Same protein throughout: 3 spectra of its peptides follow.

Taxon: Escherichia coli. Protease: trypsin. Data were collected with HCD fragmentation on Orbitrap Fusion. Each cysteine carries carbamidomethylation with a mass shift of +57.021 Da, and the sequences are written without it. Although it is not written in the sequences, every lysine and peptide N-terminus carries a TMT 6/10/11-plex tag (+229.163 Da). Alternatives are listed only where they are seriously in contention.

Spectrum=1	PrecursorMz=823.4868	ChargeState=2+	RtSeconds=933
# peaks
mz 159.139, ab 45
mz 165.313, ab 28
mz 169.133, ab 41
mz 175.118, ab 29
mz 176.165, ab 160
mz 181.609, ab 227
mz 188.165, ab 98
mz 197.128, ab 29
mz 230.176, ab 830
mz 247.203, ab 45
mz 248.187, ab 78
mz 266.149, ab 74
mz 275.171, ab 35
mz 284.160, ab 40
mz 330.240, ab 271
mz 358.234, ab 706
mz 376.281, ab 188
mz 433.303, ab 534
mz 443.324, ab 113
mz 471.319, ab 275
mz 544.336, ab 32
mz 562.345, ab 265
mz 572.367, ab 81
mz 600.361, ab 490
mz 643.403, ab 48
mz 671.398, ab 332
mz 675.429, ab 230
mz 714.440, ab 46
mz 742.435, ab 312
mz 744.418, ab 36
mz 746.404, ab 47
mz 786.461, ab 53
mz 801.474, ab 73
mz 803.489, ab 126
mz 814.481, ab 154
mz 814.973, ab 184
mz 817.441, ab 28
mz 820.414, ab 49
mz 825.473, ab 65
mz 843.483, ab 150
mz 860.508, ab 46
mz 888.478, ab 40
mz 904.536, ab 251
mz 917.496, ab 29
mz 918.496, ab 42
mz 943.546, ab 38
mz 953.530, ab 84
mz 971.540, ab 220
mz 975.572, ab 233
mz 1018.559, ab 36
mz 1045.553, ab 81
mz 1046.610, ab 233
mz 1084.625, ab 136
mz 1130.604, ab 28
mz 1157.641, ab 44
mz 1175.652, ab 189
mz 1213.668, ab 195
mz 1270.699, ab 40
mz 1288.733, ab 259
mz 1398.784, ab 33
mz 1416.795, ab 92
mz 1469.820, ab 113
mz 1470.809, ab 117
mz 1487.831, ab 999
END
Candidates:
#1 QLEAATQLEGK (99%)
Labelled peaks: a(1) 330.24; b(1) 358.23; y(1) 376.28; y(2) 433.30; a(2) 443.32; b(2) 471.32; y(3)-H2O 544.34; y(3) 562.35; a(3) 572.37; b(3) 600.36; a(4) 643.40; b(4) 671.40; y(4) 675.43; a(5) 714.44; b(5) 742.44; y(5)-NH3 786.46; y(5) 803.49; p-H2O²⁺ 814.48; p-NH3²⁺ 814.97; b(6)-H2O 825.47; b(6) 843.48; y(6) 904.54; a(7) 943.55; b(7)-H2O 953.53; b(7) 971.54; y(7) 975.57; y(8) 1046.61; b(8) 1084.63; y(9)-H2O 1157.64; y(9) 1175.65; b(9) 1213.67; b(10) 1270.70; y(10) 1288.73

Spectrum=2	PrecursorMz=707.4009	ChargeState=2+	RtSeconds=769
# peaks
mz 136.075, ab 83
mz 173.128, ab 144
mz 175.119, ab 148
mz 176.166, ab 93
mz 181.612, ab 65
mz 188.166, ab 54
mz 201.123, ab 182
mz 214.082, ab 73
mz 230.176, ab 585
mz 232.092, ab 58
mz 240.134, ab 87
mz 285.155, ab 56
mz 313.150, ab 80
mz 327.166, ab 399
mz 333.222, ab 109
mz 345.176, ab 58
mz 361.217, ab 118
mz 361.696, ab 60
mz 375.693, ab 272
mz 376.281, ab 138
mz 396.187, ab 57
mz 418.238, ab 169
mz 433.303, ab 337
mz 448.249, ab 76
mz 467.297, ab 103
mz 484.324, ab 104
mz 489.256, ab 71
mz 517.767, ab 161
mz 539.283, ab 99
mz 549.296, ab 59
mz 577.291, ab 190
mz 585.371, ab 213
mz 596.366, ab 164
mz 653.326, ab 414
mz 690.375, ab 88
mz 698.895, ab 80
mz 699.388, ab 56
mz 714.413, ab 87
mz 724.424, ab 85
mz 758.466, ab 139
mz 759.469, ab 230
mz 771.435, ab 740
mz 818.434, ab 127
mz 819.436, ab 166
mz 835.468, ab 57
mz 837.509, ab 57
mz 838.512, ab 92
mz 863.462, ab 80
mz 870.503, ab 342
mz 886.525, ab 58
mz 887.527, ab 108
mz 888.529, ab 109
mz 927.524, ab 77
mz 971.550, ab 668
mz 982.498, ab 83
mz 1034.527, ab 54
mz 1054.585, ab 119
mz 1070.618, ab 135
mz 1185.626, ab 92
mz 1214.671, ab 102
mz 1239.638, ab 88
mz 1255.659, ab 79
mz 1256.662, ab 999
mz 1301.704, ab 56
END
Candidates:
#1 MSELQYGK (99%)
Labelled peaks: immonium Y 136.08; a(1) 333.22; b(1) 361.22; y(1) 376.28; y(2) 433.30; b(2) 448.25; a(3) 549.30; b(3) 577.29; y(3) 596.37; b(4) 690.38; p-NH3²⁺ 698.90; y(4) 724.42; b(5) 818.43; y(5) 837.51

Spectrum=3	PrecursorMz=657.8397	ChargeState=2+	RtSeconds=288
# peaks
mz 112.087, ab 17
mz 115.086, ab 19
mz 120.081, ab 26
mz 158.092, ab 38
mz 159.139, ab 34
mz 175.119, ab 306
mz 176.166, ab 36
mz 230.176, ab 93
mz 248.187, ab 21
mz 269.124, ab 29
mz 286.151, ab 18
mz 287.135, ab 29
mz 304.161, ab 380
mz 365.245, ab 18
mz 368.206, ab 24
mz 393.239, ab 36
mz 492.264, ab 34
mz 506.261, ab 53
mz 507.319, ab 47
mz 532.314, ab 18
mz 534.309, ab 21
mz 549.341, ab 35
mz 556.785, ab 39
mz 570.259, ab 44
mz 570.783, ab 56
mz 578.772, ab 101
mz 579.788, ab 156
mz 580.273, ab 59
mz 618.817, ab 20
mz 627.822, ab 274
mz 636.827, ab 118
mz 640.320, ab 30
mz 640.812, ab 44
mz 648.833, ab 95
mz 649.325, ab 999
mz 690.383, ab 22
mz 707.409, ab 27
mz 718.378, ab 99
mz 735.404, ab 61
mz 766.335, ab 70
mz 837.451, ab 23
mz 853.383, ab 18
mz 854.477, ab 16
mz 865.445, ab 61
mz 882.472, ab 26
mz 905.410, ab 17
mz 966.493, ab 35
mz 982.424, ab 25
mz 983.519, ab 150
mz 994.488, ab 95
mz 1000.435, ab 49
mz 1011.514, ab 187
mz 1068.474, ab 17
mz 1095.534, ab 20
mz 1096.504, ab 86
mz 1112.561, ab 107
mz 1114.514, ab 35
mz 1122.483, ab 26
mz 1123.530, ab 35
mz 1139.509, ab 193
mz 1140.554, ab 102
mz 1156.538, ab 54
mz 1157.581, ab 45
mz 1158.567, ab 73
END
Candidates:
#1 YRGEFEER (99%)
Labelled peaks: immonium R-NH3 112.09; immonium F 120.08; y(1)-NH3 158.09; y(1) 175.12; y(2)-H2O 286.15; y(2)-NH3 287.14; y(2) 304.16; a(1) 365.25; b(4)²⁺ 368.21; b(1) 393.24; b(6)²⁺ 506.26; b(2)-NH3 532.31; b(2) 549.34; b(7)²⁺ 570.78; y(4) 580.27; p-H2O²⁺ 648.83; p-NH3²⁺ 649.33; a(4) 707.41; b(4)-NH3 718.38; b(4) 735.40; y(6) 766.34; a(5) 854.48; b(5)-NH3 865.45; b(5) 882.47; y(7)-NH3 905.41; a(6) 983.52; b(6)-NH3 994.49; b(6) 1011.51; a(7) 1112.56; b(7)-NH3 1123.53; b(7) 1140.55

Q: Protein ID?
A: Chaperone protein ClpB (clpB, P63285).

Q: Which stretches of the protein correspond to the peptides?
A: YRGEFEER (251-258), MSELQYGK (498-505), QLEAATQLEGK (512-522).

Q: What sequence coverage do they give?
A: 3% of the sequence (27 out of 857 residues).